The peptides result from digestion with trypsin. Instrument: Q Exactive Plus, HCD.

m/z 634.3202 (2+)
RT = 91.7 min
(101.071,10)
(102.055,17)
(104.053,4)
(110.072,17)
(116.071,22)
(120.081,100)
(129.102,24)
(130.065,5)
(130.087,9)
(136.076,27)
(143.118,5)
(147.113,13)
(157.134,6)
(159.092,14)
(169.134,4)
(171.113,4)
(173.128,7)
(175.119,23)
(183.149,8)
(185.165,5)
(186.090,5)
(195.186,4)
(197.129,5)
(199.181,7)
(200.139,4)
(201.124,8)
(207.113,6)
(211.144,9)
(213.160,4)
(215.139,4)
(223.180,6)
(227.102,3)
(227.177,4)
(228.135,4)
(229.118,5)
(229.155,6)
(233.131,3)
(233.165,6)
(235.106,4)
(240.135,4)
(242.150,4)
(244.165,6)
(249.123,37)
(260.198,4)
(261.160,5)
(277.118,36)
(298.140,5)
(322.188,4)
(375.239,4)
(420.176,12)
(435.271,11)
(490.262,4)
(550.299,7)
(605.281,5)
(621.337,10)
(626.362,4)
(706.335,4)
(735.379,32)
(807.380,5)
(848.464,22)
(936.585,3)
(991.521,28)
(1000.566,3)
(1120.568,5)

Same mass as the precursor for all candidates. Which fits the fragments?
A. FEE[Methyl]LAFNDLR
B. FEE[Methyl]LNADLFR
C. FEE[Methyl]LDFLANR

Option B, FEE[Methyl]LNADLFR.

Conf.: 90%
Fragment ions: 175.119 (y1 +R), 322.188 (y2 +F), 435.271 (y3 +L), 550.299 (y4 +D), 621.337 (y5 +A), 735.379 (y6 +N), 848.464 (y7 +L), 991.521 (y8 +E[Methyl]), 1120.568 (y9 +E), 277.118 (b2 +FE), 420.176 (b3 +E[Methyl]), 249.123 (a2), 200.139 (int. LN-CO), 201.124 (int. DL-CO), 228.135 (int. LN), 229.118 (int. DL), 233.165 (int. LF-CO), 261.160 (int. LF), 102.055 (imm(E)), 120.081 (imm(F))